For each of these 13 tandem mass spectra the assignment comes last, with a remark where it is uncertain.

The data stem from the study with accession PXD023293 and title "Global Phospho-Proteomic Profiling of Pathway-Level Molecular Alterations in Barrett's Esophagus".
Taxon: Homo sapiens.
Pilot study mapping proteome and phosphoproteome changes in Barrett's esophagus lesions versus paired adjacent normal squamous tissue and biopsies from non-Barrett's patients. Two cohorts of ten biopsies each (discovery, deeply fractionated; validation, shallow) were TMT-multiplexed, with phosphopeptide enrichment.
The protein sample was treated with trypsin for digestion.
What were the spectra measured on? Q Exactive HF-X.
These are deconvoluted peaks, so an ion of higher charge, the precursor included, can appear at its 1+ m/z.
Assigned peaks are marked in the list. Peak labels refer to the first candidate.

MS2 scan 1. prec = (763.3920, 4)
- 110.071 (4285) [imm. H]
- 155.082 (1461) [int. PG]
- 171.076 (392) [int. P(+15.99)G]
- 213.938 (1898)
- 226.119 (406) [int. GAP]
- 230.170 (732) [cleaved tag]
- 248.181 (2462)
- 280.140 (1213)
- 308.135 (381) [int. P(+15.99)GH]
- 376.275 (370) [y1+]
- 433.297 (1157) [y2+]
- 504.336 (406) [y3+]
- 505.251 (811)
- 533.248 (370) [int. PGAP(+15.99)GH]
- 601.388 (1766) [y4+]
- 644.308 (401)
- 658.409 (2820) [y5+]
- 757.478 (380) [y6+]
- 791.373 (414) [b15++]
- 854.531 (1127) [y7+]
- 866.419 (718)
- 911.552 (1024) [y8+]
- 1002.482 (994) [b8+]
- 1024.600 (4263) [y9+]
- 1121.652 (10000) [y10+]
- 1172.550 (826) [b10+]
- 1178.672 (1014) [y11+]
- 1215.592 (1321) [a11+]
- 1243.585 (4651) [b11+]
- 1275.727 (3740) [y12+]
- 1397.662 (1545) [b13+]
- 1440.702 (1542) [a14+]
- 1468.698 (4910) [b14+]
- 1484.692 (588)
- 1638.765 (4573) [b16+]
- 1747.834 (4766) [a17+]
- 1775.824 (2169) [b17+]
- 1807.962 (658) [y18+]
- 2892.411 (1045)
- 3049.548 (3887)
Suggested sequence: (+229.16)-GDRGENGSP(+15.99)GAPGAP(+15.99)GHPGPP(+15.99)GPVGPAGK(+229.16)
Posterior probability: 0.65
Lower-ranked matches: (+229.16)-GDRGENGSP(+15.99)GAP(+15.99)GAPGHPGPP(+15.99)GPVGPAGK(+229.16) 0.10

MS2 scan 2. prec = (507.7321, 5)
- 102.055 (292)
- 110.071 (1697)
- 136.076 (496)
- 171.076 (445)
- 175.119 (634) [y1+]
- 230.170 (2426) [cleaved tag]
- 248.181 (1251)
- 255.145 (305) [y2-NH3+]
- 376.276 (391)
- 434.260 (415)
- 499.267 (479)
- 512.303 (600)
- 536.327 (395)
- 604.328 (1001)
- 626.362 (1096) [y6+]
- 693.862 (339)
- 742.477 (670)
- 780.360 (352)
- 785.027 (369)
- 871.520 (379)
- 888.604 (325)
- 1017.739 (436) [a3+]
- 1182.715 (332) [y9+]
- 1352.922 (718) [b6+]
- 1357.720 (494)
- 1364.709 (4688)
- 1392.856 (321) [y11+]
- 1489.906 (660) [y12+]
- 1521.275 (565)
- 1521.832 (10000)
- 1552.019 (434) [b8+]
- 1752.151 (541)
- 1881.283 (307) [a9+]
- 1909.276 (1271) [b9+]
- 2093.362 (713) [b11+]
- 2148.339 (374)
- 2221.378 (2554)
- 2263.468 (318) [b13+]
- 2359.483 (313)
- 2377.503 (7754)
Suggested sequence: (+229.16)-TK(+229.16)K(+229.16)PPLAQK(+229.16)PSVAPR
Posterior probability: 0.99
Monoisotopic mass: 2533.6243 Da | Source protein: Huntingtin-interacting protein 1-related protein (HIP1R, O75146) | Taxon: Homo sapiens

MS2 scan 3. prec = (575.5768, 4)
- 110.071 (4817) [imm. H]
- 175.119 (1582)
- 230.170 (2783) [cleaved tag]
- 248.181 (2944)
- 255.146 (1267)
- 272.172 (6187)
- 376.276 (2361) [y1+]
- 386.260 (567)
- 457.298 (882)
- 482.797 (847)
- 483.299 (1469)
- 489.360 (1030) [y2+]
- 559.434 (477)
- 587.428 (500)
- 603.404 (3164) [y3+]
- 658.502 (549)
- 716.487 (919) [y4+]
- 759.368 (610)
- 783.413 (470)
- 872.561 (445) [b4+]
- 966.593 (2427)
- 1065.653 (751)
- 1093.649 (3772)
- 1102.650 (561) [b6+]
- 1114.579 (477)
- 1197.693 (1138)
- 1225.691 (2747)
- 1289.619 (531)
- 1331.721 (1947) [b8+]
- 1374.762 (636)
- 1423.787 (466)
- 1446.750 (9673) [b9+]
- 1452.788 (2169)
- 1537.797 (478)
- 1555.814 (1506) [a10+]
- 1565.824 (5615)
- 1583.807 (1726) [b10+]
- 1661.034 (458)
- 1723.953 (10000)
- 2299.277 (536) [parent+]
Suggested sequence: (+229.16)-EGVK(+229.16)TENN(+0.98)DHINLK(+229.16)
Posterior probability: 0.60
Lower-ranked matches: (+229.16)-EGVK(+229.16)TEN(+0.98)NDHINLK(+229.16) 0.35
Source protein: Small ubiquitin-related modifier 2 (SUMO2, P61956) | Taxon: Homo sapiens

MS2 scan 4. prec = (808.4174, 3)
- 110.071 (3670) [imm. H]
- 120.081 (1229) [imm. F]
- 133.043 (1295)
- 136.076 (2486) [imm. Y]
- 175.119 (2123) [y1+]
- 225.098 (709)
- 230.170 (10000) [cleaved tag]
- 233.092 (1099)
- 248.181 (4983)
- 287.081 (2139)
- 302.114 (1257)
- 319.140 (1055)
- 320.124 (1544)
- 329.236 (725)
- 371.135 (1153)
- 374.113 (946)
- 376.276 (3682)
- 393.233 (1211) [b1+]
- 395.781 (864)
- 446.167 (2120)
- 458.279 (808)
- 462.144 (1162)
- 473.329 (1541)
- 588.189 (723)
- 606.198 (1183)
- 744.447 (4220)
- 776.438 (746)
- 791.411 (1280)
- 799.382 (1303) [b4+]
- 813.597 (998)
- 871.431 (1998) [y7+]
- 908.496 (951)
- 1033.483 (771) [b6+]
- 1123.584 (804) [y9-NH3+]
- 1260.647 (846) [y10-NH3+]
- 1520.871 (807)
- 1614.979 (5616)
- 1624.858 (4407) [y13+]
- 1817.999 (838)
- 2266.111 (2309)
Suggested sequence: (+229.16)-YYQN(+0.98)AYLHLRPFYSTTR
Posterior probability: 0.80

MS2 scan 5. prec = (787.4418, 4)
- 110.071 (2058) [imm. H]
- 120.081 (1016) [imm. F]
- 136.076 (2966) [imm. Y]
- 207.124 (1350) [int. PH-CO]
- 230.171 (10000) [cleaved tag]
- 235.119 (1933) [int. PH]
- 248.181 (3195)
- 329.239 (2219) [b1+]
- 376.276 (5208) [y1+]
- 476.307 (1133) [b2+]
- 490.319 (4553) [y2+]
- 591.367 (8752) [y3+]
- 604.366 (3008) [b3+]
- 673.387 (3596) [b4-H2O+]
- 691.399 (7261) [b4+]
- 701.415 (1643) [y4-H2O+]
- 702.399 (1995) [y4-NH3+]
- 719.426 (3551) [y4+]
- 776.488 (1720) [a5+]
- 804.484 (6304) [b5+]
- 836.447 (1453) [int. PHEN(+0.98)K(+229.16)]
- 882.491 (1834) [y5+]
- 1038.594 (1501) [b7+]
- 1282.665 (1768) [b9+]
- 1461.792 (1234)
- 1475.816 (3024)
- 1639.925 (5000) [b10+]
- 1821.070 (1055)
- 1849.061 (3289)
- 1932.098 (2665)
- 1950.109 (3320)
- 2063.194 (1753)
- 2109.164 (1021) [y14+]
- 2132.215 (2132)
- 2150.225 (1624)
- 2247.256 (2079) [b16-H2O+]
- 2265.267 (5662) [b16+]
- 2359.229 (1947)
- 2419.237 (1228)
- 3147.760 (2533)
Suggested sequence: (+229.16)-VFQSLPHEN(+0.98)K(+229.16)PLTLSNYQTNK(+229.16)
Posterior probability: 0.98
Monoisotopic mass: 3145.7380 Da | Source protein: Cystatin-B (CSTB, P04080) | Taxon: Homo sapiens

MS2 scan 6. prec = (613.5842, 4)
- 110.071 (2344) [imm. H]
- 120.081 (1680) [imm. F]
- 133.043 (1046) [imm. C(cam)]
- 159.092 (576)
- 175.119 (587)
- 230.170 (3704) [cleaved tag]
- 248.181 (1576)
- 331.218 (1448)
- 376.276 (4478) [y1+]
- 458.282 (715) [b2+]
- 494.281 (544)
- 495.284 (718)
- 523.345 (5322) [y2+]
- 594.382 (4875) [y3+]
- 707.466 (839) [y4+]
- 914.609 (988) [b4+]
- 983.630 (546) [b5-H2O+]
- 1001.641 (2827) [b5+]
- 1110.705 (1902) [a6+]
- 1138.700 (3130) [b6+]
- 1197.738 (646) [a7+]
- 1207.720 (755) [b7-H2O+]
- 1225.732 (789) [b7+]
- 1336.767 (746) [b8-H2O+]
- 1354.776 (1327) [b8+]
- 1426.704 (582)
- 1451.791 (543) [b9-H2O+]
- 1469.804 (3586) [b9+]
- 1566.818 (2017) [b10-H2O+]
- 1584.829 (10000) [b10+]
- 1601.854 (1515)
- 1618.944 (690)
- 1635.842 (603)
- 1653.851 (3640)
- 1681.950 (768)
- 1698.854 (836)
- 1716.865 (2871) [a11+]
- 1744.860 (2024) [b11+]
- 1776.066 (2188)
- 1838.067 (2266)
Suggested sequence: (+229.16)-LDK(+229.16)VSHSEDDC(+57.02)LAFK(+229.16)
Posterior probability: 0.99
Monoisotopic mass: 2450.3084 Da | Source protein: Complement C3 (C3, P01024) | Taxon: Homo sapiens

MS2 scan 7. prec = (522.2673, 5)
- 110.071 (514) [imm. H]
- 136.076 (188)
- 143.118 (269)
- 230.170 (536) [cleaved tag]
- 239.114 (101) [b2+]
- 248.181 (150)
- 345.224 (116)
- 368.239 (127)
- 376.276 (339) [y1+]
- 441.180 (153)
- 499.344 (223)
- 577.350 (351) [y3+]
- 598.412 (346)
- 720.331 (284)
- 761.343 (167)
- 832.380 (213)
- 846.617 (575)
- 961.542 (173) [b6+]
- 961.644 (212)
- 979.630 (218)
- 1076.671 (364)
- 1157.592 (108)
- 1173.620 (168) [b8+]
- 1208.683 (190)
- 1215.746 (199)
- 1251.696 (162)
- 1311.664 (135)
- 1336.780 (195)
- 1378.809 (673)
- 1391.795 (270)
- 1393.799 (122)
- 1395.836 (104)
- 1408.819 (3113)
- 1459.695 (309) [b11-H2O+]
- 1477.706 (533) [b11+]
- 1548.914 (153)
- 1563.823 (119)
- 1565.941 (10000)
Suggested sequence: HTHIDK(+229.16)PDC(+57.02)SGPPMDISNK(+229.16)
Posterior probability: 0.90
Monoisotopic mass: 2606.2987 Da | Source protein: Transmembrane 9 superfamily member 2 (TM9SF2, Q99805) | Taxon: Homo sapiens

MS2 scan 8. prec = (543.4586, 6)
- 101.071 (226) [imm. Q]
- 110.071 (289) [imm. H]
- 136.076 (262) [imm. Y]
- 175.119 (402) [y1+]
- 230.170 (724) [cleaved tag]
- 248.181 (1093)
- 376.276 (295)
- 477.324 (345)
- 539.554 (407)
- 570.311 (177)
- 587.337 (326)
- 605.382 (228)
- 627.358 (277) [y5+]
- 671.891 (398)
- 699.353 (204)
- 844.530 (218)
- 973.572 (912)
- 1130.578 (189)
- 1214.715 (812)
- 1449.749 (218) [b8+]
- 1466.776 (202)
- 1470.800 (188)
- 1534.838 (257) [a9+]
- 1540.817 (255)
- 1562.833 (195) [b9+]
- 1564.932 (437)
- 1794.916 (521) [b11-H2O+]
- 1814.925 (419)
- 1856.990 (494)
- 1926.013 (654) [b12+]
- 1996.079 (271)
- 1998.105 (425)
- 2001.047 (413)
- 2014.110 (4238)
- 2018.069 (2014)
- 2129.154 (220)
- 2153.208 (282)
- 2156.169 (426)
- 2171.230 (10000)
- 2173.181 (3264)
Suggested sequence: (+229.16)-HEK(+229.16)HESENLYSIAC(+57.02)DK(+229.16)PQQVR
Posterior probability: 0.90
Monoisotopic mass: 3254.7075 Da | Source protein: Collagen alpha-2(VI) chain (COL6A2, P12110) | Taxon: Homo sapiens

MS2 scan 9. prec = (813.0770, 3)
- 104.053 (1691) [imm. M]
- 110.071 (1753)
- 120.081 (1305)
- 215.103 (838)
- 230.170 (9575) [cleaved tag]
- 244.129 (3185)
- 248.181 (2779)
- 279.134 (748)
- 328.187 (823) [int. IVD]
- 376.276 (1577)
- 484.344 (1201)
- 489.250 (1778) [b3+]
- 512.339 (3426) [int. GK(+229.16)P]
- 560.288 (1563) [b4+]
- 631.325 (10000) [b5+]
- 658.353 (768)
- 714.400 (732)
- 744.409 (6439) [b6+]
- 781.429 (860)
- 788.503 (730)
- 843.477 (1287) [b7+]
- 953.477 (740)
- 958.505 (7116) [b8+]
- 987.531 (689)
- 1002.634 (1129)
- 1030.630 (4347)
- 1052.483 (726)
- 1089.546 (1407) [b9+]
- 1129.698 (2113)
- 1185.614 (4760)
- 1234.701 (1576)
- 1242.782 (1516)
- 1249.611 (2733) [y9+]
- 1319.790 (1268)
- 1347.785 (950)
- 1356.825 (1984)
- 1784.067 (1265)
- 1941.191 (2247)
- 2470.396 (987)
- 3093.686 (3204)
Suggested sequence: (+229.16)-SGDAAIVDMVP(+15.99)GK(+229.16)PMC(+57.02)VES
Posterior probability: 0.80
Lower-ranked matches: (+229.16)-SGDAAIVDMVPGK(+229.16)PM(+15.99)C(+57.02)VES 0.05; (+229.16)-SGDAAIVDMVPGK(+229.16)P(+15.99)MC(+57.02)VES 0.05

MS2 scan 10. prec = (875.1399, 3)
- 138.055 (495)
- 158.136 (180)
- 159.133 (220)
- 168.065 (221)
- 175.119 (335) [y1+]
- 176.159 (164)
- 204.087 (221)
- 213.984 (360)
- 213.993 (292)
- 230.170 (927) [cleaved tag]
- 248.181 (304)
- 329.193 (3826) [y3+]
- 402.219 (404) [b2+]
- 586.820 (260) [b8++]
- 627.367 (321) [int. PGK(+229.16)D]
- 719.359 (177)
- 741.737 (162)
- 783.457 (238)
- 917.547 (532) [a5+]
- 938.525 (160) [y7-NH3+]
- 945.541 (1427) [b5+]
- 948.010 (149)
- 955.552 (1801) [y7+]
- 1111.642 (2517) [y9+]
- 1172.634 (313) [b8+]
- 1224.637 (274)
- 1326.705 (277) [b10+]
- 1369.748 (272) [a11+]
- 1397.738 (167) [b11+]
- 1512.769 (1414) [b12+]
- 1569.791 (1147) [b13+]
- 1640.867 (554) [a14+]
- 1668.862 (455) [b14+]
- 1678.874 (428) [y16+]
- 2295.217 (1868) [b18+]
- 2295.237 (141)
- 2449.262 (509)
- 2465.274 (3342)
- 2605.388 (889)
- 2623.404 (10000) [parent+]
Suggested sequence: (+229.16)-GDK(+229.16)GEP(+15.99)GGPGADGVPGK(+229.16)DGPR
Posterior probability: 0.70

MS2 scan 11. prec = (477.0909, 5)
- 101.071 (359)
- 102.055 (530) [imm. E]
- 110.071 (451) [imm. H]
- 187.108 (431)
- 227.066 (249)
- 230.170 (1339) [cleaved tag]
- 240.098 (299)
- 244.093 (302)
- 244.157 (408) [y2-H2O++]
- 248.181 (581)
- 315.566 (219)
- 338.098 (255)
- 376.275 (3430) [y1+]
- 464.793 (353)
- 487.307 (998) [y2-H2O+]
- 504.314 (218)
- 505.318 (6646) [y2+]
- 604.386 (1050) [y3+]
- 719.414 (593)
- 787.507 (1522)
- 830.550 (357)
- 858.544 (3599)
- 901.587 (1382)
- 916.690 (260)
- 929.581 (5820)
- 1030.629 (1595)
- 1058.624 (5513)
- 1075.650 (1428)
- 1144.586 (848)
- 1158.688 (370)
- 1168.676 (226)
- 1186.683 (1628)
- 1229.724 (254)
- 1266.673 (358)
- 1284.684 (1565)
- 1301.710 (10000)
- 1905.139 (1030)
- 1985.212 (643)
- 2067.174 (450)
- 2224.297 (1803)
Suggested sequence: (+229.16)-VPHGRIM(+15.99)TPSVK(+229.16)VEK(+229.16)
Posterior probability: 0.30

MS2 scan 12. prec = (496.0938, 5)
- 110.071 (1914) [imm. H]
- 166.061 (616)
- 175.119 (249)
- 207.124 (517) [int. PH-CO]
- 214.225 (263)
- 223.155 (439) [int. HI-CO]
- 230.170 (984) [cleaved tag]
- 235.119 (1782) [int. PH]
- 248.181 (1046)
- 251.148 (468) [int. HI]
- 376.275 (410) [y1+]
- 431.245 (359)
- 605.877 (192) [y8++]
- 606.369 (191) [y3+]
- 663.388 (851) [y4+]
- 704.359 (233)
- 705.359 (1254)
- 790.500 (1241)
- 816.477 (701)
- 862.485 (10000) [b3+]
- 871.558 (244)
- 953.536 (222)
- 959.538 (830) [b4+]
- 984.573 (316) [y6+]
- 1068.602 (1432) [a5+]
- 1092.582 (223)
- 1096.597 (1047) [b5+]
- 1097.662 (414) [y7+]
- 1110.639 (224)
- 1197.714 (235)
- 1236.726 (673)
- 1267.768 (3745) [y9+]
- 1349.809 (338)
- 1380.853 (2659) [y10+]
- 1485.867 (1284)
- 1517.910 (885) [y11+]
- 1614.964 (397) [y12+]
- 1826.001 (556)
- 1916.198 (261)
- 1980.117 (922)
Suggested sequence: (+229.16)-K(+229.16)C(+57.02)DPHIGLLHR(+28.03)GTEK(+229.16)
Posterior probability: 0.85
Monoisotopic mass: 2475.4353 Da | Source protein: NADH dehydrogenase [ubiquinone] iron-sulfur protein 2, mitochondrial (NDUFS2, O75306) | Taxon: Homo sapiens

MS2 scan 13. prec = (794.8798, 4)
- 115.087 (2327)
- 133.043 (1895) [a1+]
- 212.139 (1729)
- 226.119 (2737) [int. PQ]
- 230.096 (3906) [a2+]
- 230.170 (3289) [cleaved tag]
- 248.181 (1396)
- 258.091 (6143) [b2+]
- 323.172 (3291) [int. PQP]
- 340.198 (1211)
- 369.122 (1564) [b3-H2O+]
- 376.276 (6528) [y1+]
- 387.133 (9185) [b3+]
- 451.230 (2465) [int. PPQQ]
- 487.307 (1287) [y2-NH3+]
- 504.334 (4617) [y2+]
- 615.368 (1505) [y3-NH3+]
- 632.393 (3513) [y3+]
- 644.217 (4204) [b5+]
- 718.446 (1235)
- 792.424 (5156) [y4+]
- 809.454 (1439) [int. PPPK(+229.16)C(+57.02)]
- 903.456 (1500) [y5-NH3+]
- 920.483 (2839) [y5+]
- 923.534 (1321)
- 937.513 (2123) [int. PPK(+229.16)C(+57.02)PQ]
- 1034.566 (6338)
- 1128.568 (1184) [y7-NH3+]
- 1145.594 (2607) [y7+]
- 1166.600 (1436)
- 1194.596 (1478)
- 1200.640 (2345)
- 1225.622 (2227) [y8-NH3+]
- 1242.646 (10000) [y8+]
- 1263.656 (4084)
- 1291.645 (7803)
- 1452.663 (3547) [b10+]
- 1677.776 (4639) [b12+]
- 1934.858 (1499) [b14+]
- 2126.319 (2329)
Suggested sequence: C(+57.02)PEPC(+57.02)PPPK(+229.16)C(+57.02)PQPC(+57.02)PPQQC(+57.02)QQK(+229.16)
Posterior probability: 0.99
Monoisotopic mass: 3175.4900 Da